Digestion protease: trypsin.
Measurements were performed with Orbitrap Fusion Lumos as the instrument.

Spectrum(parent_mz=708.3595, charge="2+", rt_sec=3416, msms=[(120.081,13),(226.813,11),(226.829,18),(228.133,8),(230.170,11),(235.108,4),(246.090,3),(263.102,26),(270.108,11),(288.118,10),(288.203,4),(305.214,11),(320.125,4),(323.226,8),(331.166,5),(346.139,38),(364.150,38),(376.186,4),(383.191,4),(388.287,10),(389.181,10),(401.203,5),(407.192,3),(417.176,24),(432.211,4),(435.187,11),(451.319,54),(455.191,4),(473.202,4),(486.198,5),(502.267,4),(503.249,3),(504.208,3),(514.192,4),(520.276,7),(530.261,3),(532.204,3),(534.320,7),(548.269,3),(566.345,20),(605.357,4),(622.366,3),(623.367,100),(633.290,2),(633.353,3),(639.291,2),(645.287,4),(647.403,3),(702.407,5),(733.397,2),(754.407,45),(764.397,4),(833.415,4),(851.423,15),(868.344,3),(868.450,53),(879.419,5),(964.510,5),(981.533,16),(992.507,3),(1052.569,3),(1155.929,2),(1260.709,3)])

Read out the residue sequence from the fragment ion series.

The neutral mass of the precursor (m/z 708.3595, 2+) is 1414.704 Da.

y ladder, read from the C-terminal end, beginning with water plus a proton (19.018):
y1 451.319: +432.301 = K(+304.21)
y2 566.345: +115.026 = D
y3 623.367: +57.022 = G
y4 754.407: +131.040 = M
y5 868.450: +114.043 = N
y6 981.533: +113.083 = L/I
y7 1052.569: +71.036 = A
Subtracting the last y ion from MH+: 363.14 = residues not identified by this step

For the b series, read from the N-terminus and start from a proton (1.007):
b2 263.102: +262.095 = tentatively D + F, or M + M, order unknown
b3 364.150: +101.048 = T
b4 435.187: +71.037 = A
b5 548.269: +113.082 = L/I

What the steps support is {262.095}TALNMGDK[+304.2071]; they leave the rest open. Leu and Ile weigh the same, so both are written L.

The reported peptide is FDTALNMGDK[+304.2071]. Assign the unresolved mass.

Gap 262.095 -> FD (262.095)
Calculated mass 1414.709 Da; observed 1414.704 Da.

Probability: 0.99
Fragment matches: 451.319 -> y(1); 566.345 -> y(2); 623.367 -> y(3); 754.407 -> y(4); 868.450 -> y(5); 981.533 -> y(6); 1052.569 -> y(7); 263.102 -> b(2); 364.150 -> b(3); 435.187 -> b(4); 548.269 -> b(5); 605.357 -> y(3)-H2O; 851.423 -> y(5)-NH3; 964.510 -> y(6)-NH3; 346.139 -> b(3)-H2O; 417.176 -> b(4)-H2O; 530.261 -> b(5)-H2O; 645.287 -> b(6)-NH3; 235.108 -> a(2); 407.192 -> a(4); 520.276 -> a(5); 228.133 -> int. LN; 246.090 -> int. NM; 270.108 -> int. DTA-H2O; 288.118 -> int. DTA; 401.203 -> int. DTAL; 120.081 -> imm F; 305.214 -> whole tag